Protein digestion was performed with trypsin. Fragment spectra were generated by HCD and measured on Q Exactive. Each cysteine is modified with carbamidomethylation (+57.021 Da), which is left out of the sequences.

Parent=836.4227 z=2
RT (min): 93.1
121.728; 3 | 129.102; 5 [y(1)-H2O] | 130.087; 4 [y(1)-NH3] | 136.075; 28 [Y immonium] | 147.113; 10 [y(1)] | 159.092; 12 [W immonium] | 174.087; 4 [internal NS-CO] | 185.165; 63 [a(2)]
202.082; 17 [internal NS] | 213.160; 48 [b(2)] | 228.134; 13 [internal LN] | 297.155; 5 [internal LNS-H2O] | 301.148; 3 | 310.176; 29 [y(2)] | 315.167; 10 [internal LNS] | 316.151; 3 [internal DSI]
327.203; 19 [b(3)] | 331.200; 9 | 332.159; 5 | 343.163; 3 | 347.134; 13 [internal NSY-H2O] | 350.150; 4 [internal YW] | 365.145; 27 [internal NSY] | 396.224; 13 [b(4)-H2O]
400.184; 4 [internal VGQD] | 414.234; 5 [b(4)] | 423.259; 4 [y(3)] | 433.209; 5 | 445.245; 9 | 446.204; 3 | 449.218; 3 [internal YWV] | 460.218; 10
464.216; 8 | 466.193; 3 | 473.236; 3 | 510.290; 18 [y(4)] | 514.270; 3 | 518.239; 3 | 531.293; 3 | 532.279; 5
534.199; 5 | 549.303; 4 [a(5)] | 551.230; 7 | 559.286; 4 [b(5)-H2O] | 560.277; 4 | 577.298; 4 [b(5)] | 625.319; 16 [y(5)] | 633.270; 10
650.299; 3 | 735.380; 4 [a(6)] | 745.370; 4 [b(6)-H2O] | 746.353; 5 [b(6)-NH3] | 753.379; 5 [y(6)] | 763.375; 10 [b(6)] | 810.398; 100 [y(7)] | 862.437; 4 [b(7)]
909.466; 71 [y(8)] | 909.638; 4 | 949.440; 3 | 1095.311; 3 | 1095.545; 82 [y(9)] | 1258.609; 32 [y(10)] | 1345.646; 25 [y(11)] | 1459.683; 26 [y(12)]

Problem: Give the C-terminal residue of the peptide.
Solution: K, lysine.

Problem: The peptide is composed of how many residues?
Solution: 14 amino acid residues.

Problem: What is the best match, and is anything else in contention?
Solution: VLNSYWVGQDSIYK
ID confidence: firm

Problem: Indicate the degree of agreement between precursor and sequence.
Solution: Compared with the calculated m/z (836.4225), the error amounts to +0.3 ppm.

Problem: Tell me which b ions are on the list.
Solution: b2, b3, b4, b5, b6 and b7.

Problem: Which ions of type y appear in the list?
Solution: y1, y2, y3, y4, y5, y6, y7, y8, y9, y10, y11 and y12.